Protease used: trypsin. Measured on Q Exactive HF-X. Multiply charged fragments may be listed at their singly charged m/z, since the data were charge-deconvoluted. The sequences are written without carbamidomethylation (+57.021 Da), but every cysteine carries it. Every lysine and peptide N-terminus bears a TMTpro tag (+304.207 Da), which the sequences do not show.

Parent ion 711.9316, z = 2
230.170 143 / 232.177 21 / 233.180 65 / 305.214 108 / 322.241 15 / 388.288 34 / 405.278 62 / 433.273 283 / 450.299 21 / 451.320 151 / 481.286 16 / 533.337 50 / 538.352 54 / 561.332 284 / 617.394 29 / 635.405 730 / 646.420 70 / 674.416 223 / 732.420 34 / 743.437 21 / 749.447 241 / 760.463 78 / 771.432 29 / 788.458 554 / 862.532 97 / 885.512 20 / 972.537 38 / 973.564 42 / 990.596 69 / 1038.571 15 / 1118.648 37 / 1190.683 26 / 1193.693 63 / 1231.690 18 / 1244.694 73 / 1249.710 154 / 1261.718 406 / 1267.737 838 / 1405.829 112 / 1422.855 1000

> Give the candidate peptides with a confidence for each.
#1 QQLNPSK	99%

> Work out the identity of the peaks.
| m/z | ion |
|---|---|
| 305.21 | cleaved tag |
| 405.28 | a1 |
| 433.27 | b1 |
| 451.32 | y1 |
| 533.34 | a2 |
| 538.35 | y2 |
| 561.33 | b2 |
| 617.39 | y3-H2O |
| 635.41 | y3 |
| 646.42 | a3 |
| 674.42 | b3 |
| 732.42 | y4-NH3 |
| 749.45 | y4 |
| 760.46 | a4 |
| 771.43 | b4-NH3 |
| 788.46 | b4 |
| 862.53 | y5 |
| 885.51 | b5 |
| 972.54 | b6 |
| 973.56 | y6-NH3 |
| 990.60 | y6 |
| 1422.86 | p |

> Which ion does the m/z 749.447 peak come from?
At m/z 749.447: y4, corresponding to the last 4 residues (NPSK), charge 1+.

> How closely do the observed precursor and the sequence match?
The deviation from the calculated m/z of 711.9317 is -0.1 ppm.

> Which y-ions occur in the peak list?
y1, y2, y3, y4, y5 and y6.